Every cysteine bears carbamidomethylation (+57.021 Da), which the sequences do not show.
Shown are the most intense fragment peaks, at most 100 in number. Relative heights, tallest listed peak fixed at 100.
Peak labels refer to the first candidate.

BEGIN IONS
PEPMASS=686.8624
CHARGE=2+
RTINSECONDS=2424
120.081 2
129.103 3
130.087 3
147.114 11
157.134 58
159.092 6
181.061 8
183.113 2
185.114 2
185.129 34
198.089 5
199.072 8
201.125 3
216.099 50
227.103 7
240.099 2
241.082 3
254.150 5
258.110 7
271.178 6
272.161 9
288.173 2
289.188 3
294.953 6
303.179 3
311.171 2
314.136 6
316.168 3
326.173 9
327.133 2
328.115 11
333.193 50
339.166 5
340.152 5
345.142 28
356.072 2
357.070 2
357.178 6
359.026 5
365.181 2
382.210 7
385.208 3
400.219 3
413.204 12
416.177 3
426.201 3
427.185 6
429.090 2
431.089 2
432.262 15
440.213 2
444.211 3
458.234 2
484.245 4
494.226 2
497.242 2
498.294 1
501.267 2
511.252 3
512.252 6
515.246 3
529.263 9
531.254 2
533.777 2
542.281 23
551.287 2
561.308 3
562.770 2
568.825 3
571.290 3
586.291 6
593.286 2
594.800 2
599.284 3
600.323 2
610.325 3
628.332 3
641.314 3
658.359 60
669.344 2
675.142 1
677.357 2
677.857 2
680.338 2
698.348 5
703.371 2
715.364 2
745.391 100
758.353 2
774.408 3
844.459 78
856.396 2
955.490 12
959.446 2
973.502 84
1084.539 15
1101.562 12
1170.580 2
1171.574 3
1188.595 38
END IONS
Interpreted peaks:
mz,ion
745.391,y6
973.502,y8
844.459,y7
658.359,y5
157.134,a2
333.193,y2
216.099,int(SQ)
1188.595,y10
185.129,b2
345.142,int(SQE)
542.281,y9-18^2
1084.539,y9-17
432.262,y3
1101.562,y9
955.490,y8-18
413.204,int(EVSP)
147.114,y1
272.161,b3
326.173,int(PEV)
529.263,b5
227.103,int(PE)
382.210,b4-18
258.110,int(QE)
357.178,int(QEV)
314.136,int(SPE)
512.252,int(PEVW)
159.092,W immonium
586.291,y10-17^2
254.150,b3-18
198.089,int(SQ-18)
339.166,int(QEV-18)
130.087,y1-17
444.211,int(SQEV)
316.168,y2-17
1171.574,y10-17
610.325,b6-18
628.332,b6
201.125,int(LS)
561.308,y4
400.219,b4
129.103,y1-18
511.252,b5-18
501.267,a5
327.133,int(SQE-18)
677.857,prec-18^2
715.364,b7
1170.580,y10-18
183.113,int(LS-18)
594.800,y10^2
551.287,y9^2
240.099,int(QE-18)
Match: ALSQEVSPEVWK - 99%
Modifications: none
Chemical formula: C62H97N15O20
Theoretical neutral mass: 1371.7034 Da
Intensity explained: 84%
Cleavages seen: 10 of 11
From protein: Acylglycerol kinase, mitochondrial (AGK, Q53H12)
Location: 293-304
Protein's organism: Homo sapiens

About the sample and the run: Sample origin: Homo sapiens. Fragmented by HCD.